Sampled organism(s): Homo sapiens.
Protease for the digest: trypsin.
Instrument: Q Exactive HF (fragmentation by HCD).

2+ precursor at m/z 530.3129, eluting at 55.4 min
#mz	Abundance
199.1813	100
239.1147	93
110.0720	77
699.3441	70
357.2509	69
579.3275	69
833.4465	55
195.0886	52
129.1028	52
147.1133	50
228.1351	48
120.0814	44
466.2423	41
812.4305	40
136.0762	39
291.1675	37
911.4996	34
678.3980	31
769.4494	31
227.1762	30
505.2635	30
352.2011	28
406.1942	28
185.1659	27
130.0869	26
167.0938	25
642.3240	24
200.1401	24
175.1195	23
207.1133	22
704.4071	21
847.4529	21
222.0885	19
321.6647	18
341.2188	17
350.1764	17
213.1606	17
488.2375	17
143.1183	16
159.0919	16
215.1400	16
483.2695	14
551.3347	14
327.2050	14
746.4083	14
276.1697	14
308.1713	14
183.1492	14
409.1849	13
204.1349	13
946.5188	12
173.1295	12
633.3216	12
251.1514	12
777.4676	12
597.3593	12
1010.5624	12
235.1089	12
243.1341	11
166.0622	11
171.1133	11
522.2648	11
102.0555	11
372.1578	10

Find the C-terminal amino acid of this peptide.
Lysine, K.

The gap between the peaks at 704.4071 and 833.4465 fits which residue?
A difference of 129.0394 is observed; it matches glutamate (E), residue mass 129.0426.

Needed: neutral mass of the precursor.
The m/z less the proton mass (1.00728), all multiplied by 2, is 1058.611 Da.

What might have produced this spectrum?
LLESM[Oxidation]IPIK
Estimated confidence: very high

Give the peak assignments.
mz,ion
102.06,immonium E
129.10,y1-H2O
130.09,y1-NH3
147.11,y1
199.18,a2
227.18,b2
357.25,y3
704.41,y6
769.45,y7-CH4SO
833.45,y7